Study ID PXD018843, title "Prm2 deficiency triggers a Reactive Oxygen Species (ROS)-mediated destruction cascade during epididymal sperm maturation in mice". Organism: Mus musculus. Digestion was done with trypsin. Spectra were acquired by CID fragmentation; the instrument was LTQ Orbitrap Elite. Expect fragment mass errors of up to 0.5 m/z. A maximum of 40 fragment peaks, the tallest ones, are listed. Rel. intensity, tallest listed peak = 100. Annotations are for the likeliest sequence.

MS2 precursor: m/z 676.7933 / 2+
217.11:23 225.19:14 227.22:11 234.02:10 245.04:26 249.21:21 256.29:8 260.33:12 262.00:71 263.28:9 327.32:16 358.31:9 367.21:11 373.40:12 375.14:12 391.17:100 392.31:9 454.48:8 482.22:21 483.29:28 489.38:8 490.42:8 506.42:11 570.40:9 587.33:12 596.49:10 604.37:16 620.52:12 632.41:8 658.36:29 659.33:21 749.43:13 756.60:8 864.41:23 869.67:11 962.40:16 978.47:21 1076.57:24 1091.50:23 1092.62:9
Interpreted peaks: 391.17 -> y3 +PM(+15.99)K | 506.42 -> y4 +D | 620.52 -> y5 +N | 749.43 -> y6 +E | 864.41 -> y7 +D | 978.47 -> y8 +N | 1091.50 -> y9 +L | 262.00 -> b2 +FN | 375.14 -> b3 +L | 489.38 -> b4 +N | 604.37 -> b5 +D | 962.40 -> b8 +END | 373.40 -> y3-H2O | 245.04 -> b2-NH3 | 358.31 -> b3-NH3 | 587.33 -> b5-NH3 | 234.02 -> a2 | 392.31 -> y3+i | 1092.62 -> y9+i
Best candidate: FNLNDENDPM(+15.99)K - 99%
Modified residues: oxidation on M10; Chemical formula: C56H85N15O22S; Calculated monoisotopic mass: 1351.5714 Da; Precursor mass error: +0.5 ppm; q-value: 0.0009; Stretches of unproven order: F1-N2, P9-K11